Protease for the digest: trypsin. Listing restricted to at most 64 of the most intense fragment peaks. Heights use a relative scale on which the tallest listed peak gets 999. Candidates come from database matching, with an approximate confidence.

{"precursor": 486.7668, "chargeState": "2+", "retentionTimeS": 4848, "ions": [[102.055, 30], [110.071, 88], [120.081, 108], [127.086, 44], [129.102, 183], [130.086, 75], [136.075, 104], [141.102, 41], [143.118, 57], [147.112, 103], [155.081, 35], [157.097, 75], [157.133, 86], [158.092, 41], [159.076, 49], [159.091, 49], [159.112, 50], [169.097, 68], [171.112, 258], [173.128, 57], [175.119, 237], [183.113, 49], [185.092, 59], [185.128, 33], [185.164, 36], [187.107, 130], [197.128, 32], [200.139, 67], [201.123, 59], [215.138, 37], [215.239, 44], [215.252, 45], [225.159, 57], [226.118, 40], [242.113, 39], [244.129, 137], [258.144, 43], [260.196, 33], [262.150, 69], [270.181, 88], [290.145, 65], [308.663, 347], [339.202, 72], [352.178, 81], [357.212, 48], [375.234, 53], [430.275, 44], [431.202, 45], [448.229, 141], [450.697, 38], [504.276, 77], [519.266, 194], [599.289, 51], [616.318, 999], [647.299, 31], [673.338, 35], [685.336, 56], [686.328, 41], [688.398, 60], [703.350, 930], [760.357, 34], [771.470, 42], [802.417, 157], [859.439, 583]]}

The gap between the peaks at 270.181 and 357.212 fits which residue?
Difference 87.031, in line with serine (S) (residue mass 87.032).

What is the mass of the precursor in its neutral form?
971.519 Da, which is the difference m/z − 1.00728 multiplied by 2.

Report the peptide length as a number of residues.
9 residues long.

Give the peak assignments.
int(GV-28)	129.10
int(PA-28)	141.10
a2	143.12
int(GV)	157.10
y1-17	158.09
imm(W)	159.09
int(VS-28)	159.11
int(PA)	169.10
b2	171.11
y1	175.12
int(SP)	185.09
int(VS)	187.11
int(GVS-18)	226.12
int(GVS)	244.13
y2	262.15
b3	270.18
y5(2+)	308.66
b4-18	339.20
y6(2+)	352.18
b4	357.21
y3-17	431.20
y3	448.23
y4	519.27
y5-17	599.29
y5	616.32
y6-18	685.34
y6-17	686.33
y6	703.35
y7	802.42
y8	859.44

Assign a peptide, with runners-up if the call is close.
- LGVSPAWSR [0.99]

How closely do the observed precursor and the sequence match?
The calculated m/z comes out at 486.7667, for an error of +0.2 ppm.